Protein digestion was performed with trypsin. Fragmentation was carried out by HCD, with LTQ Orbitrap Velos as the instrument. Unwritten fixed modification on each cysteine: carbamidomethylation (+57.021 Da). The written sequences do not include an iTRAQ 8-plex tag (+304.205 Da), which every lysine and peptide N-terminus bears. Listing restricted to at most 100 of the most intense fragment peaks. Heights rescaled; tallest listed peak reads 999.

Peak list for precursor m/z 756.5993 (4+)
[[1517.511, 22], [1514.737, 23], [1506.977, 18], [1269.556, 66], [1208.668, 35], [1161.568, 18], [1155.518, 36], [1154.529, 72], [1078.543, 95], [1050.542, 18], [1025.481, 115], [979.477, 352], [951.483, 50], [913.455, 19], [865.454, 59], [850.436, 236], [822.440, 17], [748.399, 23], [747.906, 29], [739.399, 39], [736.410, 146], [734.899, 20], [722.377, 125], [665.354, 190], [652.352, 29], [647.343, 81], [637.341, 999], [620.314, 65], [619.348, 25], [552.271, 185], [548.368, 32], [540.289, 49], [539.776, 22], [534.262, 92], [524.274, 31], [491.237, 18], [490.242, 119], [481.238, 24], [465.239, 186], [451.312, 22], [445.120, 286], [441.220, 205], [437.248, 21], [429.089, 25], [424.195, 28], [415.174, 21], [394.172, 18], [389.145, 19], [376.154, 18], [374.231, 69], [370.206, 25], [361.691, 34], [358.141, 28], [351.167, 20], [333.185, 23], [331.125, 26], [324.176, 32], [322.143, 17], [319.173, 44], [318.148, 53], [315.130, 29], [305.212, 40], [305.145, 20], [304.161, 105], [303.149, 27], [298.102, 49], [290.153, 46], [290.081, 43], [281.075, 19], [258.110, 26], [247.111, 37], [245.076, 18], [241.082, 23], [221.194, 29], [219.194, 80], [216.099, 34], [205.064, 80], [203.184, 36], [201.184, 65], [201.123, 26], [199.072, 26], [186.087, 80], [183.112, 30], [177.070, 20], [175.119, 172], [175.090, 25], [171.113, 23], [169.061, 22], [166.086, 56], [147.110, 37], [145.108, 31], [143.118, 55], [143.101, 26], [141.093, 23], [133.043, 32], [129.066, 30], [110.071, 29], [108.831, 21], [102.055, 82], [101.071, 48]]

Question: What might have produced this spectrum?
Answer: {"CSLGQEVM[+15.9949]GIGSSQDECEVPVHER": "99%"}

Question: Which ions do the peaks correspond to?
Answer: [(101.071, "imm. Q"), (102.055, "imm. E"), (110.071, "imm. H"), (133.043, "imm. C(cam)"), (143.118, "int LG-CO"), (171.113, "int LG"), (175.119, "y1+"), (177.070, "int M[+15.9949]G-CO"), (183.112, "int SL-H2O"), (186.087, "int GQ"), (201.123, "int SL"), (205.064, "int M[+15.9949]G"), (216.099, "int SQ"), (245.076, "int DE"), (247.111, "int VM[+15.9949]"), (258.110, "int QE"), (290.081, "int EC"), (304.161, "y2+"), (305.212, "cleaved tag"), (315.130, "int GQE"), (318.148, "int M[+15.9949]GI"), (319.173, "y5++"), (331.125, "int SQD"), (358.141, "int EVM[+15.9949]-H2O"), (376.154, "int EVM[+15.9949]"), (389.145, "int CEV"), (424.195, "y3-NH3+"), (437.248, "a1+"), (441.220, "y3+"), (465.239, "b1+"), (524.274, "a2+"), (534.262, "b2-H2O+"), (540.289, "y4+"), (552.271, "b2+"), (620.314, "y5-NH3+"), (637.341, "y5+"), (647.343, "b3-H2O+"), (665.354, "b3+"), (722.377, "b4+"), (736.410, "y6+"), (822.440, "a5+"), (850.436, "b5+"), (865.454, "y7+"), (951.483, "a6+"), (979.477, "b6+"), (1025.481, "y8+"), (1050.542, "a7+"), (1078.543, "b7+"), (1154.529, "y9+"), (1155.518, "y9+ isotope"), (1269.556, "y10+")]

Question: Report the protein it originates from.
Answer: Tankyrase 1 binding protein 1 (Tnks1bp1, D3ZF26, Rattus norvegicus), residues 789 to 812.

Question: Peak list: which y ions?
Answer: y1, y2, y3, y4, y5, y6, y7, y8, y9 and y10.

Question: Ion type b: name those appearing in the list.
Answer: b1, b2, b3, b4, b5, b6 and b7.

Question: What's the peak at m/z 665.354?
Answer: m/z 665.354 is b3+: the first 3 residues (CSL), charge 1+.